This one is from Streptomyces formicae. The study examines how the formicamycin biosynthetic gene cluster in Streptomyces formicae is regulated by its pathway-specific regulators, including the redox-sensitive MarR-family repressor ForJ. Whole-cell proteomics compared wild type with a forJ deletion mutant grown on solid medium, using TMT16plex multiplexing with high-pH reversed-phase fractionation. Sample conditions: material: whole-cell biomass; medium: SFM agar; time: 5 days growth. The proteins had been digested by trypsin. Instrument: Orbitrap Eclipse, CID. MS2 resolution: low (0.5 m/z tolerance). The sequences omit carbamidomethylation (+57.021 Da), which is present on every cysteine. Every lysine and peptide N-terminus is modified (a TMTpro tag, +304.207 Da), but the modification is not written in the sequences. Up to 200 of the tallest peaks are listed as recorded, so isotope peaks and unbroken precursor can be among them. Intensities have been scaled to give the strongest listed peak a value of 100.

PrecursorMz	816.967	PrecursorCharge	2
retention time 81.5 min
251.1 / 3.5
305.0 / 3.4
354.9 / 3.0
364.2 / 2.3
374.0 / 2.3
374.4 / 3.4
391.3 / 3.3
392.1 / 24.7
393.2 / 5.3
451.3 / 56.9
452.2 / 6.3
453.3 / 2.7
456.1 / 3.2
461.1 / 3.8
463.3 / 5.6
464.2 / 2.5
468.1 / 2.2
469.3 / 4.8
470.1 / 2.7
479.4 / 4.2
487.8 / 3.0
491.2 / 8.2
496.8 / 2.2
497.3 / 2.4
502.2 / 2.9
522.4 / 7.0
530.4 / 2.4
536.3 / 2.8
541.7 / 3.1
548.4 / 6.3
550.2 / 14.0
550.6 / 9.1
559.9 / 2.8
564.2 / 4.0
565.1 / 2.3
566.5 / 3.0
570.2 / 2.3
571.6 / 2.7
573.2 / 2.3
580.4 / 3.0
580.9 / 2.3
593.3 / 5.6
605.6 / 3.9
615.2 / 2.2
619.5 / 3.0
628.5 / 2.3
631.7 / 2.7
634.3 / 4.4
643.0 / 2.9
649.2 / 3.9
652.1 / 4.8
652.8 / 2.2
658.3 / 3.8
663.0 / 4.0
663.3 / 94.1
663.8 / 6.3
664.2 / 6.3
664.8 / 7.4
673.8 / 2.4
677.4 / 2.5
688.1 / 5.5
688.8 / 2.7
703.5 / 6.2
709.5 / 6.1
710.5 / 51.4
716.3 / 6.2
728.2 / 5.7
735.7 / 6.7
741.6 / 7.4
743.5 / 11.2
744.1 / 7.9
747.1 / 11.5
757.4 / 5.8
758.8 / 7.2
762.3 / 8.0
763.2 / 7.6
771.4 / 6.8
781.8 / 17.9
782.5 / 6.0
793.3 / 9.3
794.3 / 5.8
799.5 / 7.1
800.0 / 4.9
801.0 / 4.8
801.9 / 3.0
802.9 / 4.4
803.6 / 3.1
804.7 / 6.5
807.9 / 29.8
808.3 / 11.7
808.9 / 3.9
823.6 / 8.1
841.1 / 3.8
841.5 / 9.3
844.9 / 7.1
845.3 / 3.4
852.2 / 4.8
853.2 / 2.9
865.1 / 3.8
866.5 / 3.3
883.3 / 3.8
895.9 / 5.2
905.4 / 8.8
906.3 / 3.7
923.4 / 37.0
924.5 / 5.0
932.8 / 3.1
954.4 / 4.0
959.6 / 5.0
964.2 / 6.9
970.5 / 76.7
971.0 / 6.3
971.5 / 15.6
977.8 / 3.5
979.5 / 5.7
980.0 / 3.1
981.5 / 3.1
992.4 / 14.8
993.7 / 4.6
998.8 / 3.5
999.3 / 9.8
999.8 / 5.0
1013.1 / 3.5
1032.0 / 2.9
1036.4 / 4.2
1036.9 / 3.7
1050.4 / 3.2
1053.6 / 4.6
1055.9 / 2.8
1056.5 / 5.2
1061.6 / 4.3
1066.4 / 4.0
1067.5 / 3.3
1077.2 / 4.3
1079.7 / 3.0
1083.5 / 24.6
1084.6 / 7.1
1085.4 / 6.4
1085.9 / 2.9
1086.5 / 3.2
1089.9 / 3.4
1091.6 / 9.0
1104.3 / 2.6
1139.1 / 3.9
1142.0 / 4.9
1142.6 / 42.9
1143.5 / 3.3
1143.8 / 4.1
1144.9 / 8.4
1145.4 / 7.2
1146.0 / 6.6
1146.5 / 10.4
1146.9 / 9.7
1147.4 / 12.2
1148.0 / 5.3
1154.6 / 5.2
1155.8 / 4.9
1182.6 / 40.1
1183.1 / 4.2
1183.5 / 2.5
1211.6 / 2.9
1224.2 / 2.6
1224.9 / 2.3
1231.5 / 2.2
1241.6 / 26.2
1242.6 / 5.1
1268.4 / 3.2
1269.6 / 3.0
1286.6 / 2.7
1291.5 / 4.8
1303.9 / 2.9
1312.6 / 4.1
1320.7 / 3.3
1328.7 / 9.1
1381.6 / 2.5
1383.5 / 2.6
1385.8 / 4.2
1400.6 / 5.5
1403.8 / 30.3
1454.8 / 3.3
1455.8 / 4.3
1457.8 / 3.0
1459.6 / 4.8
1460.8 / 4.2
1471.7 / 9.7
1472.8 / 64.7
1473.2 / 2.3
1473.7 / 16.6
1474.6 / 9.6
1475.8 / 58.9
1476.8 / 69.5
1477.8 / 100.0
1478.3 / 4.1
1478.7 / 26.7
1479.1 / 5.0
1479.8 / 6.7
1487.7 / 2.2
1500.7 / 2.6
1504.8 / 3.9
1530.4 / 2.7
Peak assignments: a1 at 364.2, b1 at 392.1, b1 isotope at 393.2, y1 at 451.3, y1 isotope at 452.2, a2 at 463.3, b2 at 491.2, y2 at 550.2, b4 at 663.3, y3 at 710.5, parent-H2O++ at 807.9, y4 at 823.6, b6-H2O at 905.4, b6-H2O isotope at 906.3, b6 at 923.4, b6 isotope at 924.5, y5 at 970.5, b7 at 1083.5, b7 isotope at 1084.6, y7 at 1142.6, y7 isotope at 1143.5, b8 at 1182.6, y8 at 1241.6, y8 isotope at 1242.6
Leading candidate: SVGDFLCVK (99%)
Molecular formula: C61[13C]14H123N13[15N]4O20S | Theoretical neutral mass: 1631.9202 Da | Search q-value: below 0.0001 | Residues the ladder does not order: G3-D4